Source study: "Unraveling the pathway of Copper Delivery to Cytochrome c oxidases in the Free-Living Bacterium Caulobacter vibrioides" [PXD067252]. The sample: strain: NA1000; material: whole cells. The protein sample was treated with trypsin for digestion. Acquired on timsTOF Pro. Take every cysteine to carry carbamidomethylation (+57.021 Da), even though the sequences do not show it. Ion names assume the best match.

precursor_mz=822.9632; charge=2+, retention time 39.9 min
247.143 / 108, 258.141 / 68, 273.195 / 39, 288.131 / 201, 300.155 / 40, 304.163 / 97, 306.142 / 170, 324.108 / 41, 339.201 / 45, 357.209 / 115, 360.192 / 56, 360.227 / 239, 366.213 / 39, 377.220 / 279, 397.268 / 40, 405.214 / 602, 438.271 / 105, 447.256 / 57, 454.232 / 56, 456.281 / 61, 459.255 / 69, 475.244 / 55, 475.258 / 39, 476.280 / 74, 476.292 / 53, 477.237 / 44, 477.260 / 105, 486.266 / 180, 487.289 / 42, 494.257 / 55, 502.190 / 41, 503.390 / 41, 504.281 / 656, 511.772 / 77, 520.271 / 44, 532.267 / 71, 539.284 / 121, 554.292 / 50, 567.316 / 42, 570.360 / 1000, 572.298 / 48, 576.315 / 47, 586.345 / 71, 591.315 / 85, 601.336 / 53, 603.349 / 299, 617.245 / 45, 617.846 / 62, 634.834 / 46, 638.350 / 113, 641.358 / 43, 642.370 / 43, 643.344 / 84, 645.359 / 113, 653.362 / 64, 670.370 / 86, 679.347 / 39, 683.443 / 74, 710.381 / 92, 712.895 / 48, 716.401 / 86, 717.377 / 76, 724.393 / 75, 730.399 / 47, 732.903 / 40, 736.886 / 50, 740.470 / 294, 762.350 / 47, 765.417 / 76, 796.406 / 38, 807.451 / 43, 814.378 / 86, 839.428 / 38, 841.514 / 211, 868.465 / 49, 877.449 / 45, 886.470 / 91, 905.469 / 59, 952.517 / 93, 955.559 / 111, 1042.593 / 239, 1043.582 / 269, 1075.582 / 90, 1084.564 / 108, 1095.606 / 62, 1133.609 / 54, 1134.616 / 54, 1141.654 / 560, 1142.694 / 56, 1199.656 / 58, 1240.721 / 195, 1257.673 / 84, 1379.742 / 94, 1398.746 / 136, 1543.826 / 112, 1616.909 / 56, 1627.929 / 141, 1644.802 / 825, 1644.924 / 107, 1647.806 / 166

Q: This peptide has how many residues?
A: 17 amino acid residues.

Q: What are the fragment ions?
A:
288.131 b3-H2O
306.142 b3
360.227 y4
377.220 a4
405.214 b4
456.281 y5-NH3
486.266 b5-H2O
504.281 b5
570.360 y6
603.349 b6
683.443 y7
740.470 y8
841.514 y9
905.469 b9
955.559 y10
1042.593 y11
1075.582 b11
1141.654 y12
1240.721 y13
1644.924 precursor

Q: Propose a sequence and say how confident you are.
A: FSAVVVSNTGLPIGVGK
Estimated probability: 0.90

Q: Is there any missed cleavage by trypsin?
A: No missed cleavages.

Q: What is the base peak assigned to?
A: m/z 570.360 represents y6, namely the last 6 residues (PIGVGK), charge 1+.